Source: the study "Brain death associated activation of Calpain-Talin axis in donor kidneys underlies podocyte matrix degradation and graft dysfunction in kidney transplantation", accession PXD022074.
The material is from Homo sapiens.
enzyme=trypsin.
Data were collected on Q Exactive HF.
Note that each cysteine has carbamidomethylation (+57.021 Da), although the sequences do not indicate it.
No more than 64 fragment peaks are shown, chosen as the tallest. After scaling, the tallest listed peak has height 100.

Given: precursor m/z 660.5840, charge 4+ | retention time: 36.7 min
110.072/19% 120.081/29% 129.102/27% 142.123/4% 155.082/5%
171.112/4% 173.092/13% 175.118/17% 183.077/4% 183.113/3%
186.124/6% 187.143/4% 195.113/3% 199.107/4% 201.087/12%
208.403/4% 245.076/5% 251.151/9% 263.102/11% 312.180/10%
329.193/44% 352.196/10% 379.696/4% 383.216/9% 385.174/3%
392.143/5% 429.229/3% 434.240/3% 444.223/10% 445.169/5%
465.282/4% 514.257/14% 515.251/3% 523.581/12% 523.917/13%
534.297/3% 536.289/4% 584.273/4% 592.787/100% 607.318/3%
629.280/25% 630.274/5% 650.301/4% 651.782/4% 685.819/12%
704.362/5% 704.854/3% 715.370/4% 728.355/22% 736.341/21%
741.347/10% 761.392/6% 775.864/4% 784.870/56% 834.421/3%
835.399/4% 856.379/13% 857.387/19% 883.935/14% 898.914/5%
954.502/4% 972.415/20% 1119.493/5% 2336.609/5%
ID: LTHLSYKEVPTADPTGVDRDDGPR
Certainty: secure, 99%
Molecular formula: C113H179N33O40; Precursor mass error: +3.1 ppm; Matched intensity: 54%; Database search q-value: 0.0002; Protein: Protein LRATD2 (LRATD2, Q96KN1); Protein positions: 8-31; Species: Homo sapiens; Order not shown by the fragments: L1-H3, S5-Y6, E8-V9, P14-D20, G22-P23
Matched peaks: 175.12 is y1+, 329.19 is y3+, 444.22 is y4+, 592.79 is y11++, 650.30 is y12++, 685.82 is y13++, 736.34 is y14++, 784.87 is y15++, 523.58 is y15+++, 898.91 is y17++, 352.20 is b3+, 465.28 is b4+, 715.37 is b6+, 536.29 is b9++, 584.27 is y11-NH3++, 775.86 is y15-H2O++, 534.30 is b5-H2O+, 954.50 is b8-H2O+, 187.14 is a2+, 155.08 is int GP, 171.11 is int PT-CO, 173.09 is int TA, 199.11 is int PT, 251.15 is int HL, 385.17 is int PTAD, 110.07 is imm H, 523.92 is y15+++ iso1
Looks chimeric with: EAFDEVDMAHR [z=2] - 201.09 is b2+, 312.18 is y2+, 383.22 is y3+, 514.26 is y4+, 629.28 is y5+, 728.36 is y6+, 857.39 is y7+, 972.42 is y8+, 1119.49 is y9+